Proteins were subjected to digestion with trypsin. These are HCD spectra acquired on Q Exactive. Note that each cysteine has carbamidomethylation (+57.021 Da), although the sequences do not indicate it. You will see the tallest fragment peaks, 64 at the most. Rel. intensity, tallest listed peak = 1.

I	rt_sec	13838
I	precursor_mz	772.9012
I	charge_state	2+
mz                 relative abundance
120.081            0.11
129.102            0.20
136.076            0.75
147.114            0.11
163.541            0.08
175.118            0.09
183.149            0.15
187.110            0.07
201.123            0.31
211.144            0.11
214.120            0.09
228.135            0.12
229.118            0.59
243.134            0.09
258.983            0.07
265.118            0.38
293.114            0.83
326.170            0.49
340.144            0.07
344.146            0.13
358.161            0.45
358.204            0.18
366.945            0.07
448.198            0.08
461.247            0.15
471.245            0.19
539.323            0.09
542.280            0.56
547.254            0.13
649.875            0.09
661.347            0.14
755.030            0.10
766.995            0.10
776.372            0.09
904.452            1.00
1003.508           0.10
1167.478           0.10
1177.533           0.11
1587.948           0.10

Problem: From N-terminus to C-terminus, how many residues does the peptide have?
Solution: The peptide has 14 residues.

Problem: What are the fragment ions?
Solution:
147.11,y1 +K
358.20,y3 +PN
904.45,y8
1003.51,y9 +V
229.12,b2 +DL
358.16,b3 +E
471.25,b4 +L
542.28,b5 +A
129.10,y1-H2O
201.12,a2
243.13,int(LE)
265.12,int(TY)
547.25,int(PGTYQ)
136.08,imm(Y)

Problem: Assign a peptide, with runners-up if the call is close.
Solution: DLELAVPGTYQPNK
Chance of being right: 0.99
Other candidates: none

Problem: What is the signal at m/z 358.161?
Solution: Assignment for m/z 358.161: b3, i.e. the first 3 residues (DLE), charge 1+.

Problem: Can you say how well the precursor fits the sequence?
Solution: Referenced to the computed m/z of 772.9014, the error is -0.2 ppm.

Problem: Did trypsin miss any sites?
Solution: The peptide contains none.